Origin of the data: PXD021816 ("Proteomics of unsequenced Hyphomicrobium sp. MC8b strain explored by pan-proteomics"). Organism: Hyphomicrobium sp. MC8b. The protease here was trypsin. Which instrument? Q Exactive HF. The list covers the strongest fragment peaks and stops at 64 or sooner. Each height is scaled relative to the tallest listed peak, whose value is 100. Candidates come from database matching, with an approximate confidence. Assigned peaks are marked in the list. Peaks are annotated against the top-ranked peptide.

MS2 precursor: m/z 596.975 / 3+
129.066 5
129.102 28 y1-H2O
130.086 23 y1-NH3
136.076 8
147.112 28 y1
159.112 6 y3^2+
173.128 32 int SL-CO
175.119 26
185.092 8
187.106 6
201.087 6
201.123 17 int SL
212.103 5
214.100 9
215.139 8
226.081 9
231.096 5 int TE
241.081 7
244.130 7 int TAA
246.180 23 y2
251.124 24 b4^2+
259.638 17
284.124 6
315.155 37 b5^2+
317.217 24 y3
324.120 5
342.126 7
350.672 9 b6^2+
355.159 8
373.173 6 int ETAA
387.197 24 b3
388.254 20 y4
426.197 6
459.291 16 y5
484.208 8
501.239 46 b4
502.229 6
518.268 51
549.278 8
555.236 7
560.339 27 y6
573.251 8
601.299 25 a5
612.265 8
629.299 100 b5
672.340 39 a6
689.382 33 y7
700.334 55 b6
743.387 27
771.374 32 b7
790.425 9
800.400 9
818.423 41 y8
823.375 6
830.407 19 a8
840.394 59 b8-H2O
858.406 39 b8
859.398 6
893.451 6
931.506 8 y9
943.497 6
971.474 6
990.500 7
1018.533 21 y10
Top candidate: RTENQAASLEETAAAVK
Confidence: 99%
Mods: none; Molecular formula: C73H125N23O29; Monoisotopic mass: 1787.9014 Da; Intensity explained: 73%; Cleavages seen: 14 of 16; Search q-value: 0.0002; From protein: Methyl-accepting chemotaxis sensory transducer (HYPDE_38533, N0BFX9); Location: 502-518; Observed mass: 1787.903 Da